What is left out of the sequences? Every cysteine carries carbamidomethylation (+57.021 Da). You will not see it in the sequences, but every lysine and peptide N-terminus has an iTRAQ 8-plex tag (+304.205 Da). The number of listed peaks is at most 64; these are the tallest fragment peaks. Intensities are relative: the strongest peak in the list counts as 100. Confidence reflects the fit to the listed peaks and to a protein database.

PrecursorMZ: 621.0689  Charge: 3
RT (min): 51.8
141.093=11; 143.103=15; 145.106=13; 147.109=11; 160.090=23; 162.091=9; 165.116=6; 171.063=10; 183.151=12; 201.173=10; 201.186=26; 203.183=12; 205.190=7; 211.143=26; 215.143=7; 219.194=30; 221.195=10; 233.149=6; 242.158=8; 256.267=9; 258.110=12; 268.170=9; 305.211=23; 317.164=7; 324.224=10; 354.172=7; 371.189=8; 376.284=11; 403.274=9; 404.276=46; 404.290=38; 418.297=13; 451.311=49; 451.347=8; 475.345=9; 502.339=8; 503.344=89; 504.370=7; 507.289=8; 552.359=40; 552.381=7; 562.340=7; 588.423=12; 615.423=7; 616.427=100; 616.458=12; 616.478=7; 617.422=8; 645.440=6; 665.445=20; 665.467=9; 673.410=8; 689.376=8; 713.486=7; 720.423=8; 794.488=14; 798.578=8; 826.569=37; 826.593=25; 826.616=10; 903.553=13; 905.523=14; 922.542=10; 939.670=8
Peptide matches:
1. VVIPLLQELTK (0.99)
Modified residues: only the fixed ones; Calculated monoisotopic mass: 1860.1909 Da; Precursor mass error: -3.3 ppm; Explained intensity: 51%; Cleavages seen: 10 of 10; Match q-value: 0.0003; Residues whose order the peaks leave open: none
Fragment matches:
141.093=11 [n/a]; 143.103=15 [n/a]; 145.106=13 [n/a]; 147.109=11 [n/a]; 160.090=23 [n/a]; 162.091=9 [n/a]; 165.116=6 [n/a]; 171.063=10 [n/a]; 183.151=12 [n/a]; 201.173=10 [n/a]; 201.186=26 [n/a]; 203.183=12 [n/a]; 205.190=7 [n/a]; 211.143=26 [internal-IP]; 215.143=7 [n/a]; 219.194=30 [n/a]; 221.195=10 [n/a]; 233.149=6 [n/a]; 242.158=8 [n/a]; 256.267=9 [n/a]; 258.110=12 [n/a]; 268.170=9 [y(2)-NH3^2+]; 305.211=23 [intact tag]; 317.164=7 [n/a]; 324.224=10 [y(3)-H2O^2+]; 354.172=7 [n/a]; 371.189=8 [internal-LQE]; 376.284=11 [a(1)]; 403.274=9 [n/a]; 404.276=46 [b(1)]; 404.290=38 [n/a]; 418.297=13 [n/a]; 451.311=49 [y(1)]; 451.347=8 [n/a]; 475.345=9 [a(2)]; 502.339=8 [n/a]; 503.344=89 [b(2)]; 504.370=7 [n/a]; 507.289=8 [n/a]; 552.359=40 [y(2)]; 552.381=7 [n/a]; 562.340=7 [n/a]; 588.423=12 [a(3)]; 615.423=7 [n/a]; 616.427=100 [b(3)]; 616.458=12 [n/a]; 616.478=7 [n/a]; 617.422=8 [n/a]; 645.440=6 [n/a]; 665.445=20 [y(3)]; 665.467=9 [n/a]; 673.410=8 [n/a]; 689.376=8 [n/a]; 713.486=7 [b(4)]; 720.423=8 [n/a]; 794.488=14 [y(4)]; 798.578=8 [n/a]; 826.569=37 [b(5)]; 826.593=25 [n/a]; 826.616=10 [n/a]; 903.553=13 [n/a]; 905.523=14 [y(5)-NH3]; 922.542=10 [y(5)]; 939.670=8 [n/a]

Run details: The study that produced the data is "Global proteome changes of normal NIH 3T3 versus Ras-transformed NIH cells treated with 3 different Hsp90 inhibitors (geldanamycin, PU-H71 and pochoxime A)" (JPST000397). Source species: Mus musculus. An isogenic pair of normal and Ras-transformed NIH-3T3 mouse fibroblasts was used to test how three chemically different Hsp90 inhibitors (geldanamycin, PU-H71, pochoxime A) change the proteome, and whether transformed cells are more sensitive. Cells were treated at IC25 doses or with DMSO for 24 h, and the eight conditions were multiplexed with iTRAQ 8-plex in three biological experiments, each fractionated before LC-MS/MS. Sample details: material: cultured fibroblast cells; time: 24 h treatment; medium: DMEM with 10% fetal bovine serum; mixed in run: normal NIH-3T3 and Ras-transformed NIH-3T3 cells treated with vehicle (DMSO), geldanamycin, PU-H71 or pochoxime A. Protease for the digest: trypsin. Data acquired on TripleTOF 5600.